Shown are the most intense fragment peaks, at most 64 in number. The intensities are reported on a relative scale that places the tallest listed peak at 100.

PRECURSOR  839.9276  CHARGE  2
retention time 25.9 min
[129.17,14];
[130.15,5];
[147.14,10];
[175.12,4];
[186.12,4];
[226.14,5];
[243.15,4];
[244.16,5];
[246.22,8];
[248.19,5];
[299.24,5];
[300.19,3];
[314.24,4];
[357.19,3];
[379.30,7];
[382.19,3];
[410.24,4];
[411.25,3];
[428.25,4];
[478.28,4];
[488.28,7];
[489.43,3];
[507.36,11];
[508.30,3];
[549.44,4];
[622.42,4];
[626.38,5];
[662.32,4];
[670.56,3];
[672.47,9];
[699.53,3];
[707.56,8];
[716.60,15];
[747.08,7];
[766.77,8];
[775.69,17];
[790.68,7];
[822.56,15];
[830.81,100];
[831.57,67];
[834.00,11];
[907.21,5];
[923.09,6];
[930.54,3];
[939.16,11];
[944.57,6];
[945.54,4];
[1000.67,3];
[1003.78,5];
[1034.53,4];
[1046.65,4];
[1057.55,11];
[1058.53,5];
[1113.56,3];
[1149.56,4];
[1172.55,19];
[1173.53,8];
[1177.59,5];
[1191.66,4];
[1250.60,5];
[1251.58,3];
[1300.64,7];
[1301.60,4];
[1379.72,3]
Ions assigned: {"y1": 147.14, "y2": 248.19, "y3": 379.30, "y4": 507.36, "y5": 622.42, "y11": 1191.66, "y14^2": 775.69, "b4": 488.28, "b6": 672.47, "b9": 944.57, "b10": 1057.55, "b11": 1172.55, "b12": 1300.64, "b13^2": 716.60, "y1-H2O": 129.17, "b13-H2O^2": 707.56, "parent-H2O^2": 830.81, "y4+i": 508.30, "b9+i": 945.54, "b10+i": 1058.53, "b11+i": 1173.53, "b12+i": 1301.60}
Top hit: ERSDALNSAIDKMTK 99%
Modifications: none
Calculated monoisotopic mass: 1677.8356 Da
Error: +3.0 ppm
Share of listed intensity explained: 51%
Cleavages seen: 9 of 14
Protein: Catenin alpha-1 (Ctnna1, P26231)
Precursor neutral mass: 1677.841 Da

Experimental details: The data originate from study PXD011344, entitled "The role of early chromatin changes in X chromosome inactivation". Taxon: Mus musculus. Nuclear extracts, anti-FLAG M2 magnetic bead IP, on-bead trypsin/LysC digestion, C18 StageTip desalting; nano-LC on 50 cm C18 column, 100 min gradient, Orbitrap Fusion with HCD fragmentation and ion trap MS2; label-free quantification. Digestion protease: trypsin. Fragment spectra were generated by HCD and measured on Orbitrap Fusion. The fragment scans are low resolution (about ±0.5 m/z).